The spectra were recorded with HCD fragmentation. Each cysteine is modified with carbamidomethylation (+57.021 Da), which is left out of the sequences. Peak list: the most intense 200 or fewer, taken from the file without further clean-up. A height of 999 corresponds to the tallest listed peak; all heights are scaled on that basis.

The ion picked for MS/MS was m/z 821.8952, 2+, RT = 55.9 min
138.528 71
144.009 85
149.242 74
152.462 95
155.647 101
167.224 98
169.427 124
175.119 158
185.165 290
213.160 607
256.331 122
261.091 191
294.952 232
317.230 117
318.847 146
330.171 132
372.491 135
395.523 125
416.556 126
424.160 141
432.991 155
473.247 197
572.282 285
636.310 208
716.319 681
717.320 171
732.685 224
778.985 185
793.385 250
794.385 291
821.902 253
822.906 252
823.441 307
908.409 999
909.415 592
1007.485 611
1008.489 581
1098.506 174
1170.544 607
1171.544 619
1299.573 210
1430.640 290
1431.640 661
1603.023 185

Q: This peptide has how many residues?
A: Length: 14 residues.

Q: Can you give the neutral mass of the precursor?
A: 1641.776 Da [(m/z − 1.00728) × 2].

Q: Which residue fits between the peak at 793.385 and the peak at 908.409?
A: The observed gap, 115.024, agrees with the residue mass of aspartate (D), 115.027.

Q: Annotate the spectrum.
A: 175.12 is y1 | 793.39 is y7 | 908.41 is y8 | 1007.49 is y9 | 1170.54 is y10 | 1299.57 is y11 | 1430.64 is y12 | 213.16 is b2 | 473.25 is b4 | 636.31 is b5 | 185.17 is a2 | 261.09 is int(ME) | 909.42 is y8 isotope | 1008.49 is y9 isotope | 1171.54 is y10 isotope

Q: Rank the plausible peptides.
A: LVMEYVDGGELFDR
Reliability: firm

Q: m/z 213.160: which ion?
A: m/z 213.160, ion b2, the first 2 residues (LV), charge 1+.

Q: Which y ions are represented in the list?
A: y1, y7, y8, y9, y10, y11 and y12.